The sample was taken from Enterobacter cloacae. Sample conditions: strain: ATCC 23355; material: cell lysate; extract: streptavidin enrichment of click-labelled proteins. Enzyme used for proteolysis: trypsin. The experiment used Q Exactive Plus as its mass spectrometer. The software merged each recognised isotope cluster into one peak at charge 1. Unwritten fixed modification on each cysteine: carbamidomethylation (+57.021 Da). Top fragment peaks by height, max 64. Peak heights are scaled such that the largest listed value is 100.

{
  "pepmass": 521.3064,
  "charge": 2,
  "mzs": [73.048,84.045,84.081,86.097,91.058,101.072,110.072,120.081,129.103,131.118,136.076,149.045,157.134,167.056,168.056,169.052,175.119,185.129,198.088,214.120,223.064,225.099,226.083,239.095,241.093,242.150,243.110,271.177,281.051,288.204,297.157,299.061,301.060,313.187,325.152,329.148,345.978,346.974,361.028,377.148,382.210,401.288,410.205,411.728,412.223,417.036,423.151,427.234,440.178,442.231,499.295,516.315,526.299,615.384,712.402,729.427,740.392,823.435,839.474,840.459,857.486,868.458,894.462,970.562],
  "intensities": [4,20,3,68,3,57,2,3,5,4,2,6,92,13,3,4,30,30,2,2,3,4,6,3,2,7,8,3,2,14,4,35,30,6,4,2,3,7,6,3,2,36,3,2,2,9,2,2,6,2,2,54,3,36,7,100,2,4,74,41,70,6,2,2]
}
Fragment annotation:
y1: 175.119
y2: 288.204
y3: 401.288
y4: 516.315
y5: 615.384
y6: 729.427
y7: 857.486
y8: 970.562
b2: 185.129
b3: 313.187
b4: 427.234
b5: 526.299
y2-NH3: 271.177
y6-NH3: 712.402
y7-H2O: 839.474
y7-NH3: 840.459
b4-NH3: 410.205
a2: 157.134
int(NV): 214.120
int(LQ): 242.150
int(QN): 243.110
int(NVD): 329.148
int(NVDL): 442.231
imm Q-NH3: 84.045
imm L/I: 86.097
imm Q: 101.072
Ranked matches:
1. ALQNVDLIR [0.99]
Modified residues: none
Elemental formula: C45H80N14O14
Matched intensity: 79%
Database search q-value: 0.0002